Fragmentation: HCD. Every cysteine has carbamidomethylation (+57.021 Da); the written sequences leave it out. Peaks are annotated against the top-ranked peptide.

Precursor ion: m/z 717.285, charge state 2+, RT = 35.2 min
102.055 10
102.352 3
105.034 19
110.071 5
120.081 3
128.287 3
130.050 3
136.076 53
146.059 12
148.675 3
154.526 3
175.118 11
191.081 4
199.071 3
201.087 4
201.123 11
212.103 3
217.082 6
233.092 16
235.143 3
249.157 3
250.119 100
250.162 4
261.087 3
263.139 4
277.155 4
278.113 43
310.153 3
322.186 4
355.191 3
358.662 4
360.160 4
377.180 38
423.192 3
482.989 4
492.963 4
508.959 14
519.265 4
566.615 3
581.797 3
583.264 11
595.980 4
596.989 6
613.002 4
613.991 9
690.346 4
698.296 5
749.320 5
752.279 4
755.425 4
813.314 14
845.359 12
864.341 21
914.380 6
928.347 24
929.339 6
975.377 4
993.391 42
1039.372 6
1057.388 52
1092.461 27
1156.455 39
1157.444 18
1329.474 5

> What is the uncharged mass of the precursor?
From (m/z − 1.00728) × 2 we get 1432.555 Da.

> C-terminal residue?
R, that is, arginine.

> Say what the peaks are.
ion	m/z
y1	175.118
y2	322.186
y4	583.264
y5	698.296
y6	813.314
y7	928.347
y8	1057.388
y9	1156.455
b2	278.113
b3	377.180
y4-CH4SO	519.265
y6-CH4SO	749.320
y7-CH4SO	864.341
y8-CH4SO	993.391
y8-H2O	1039.372
y9-CH4SO	1092.461
b2-NH3	261.087
a2	250.119
internal YV-CO	235.143
internal YV	263.139
immonium E	102.055
immonium F	120.081
immonium Y	136.076

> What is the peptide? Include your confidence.
NYVEDDDNM[+15.9949]FR
Certainty: very high, 99%

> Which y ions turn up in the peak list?
y1, y2, y4, y5, y6, y7, y8 and y9.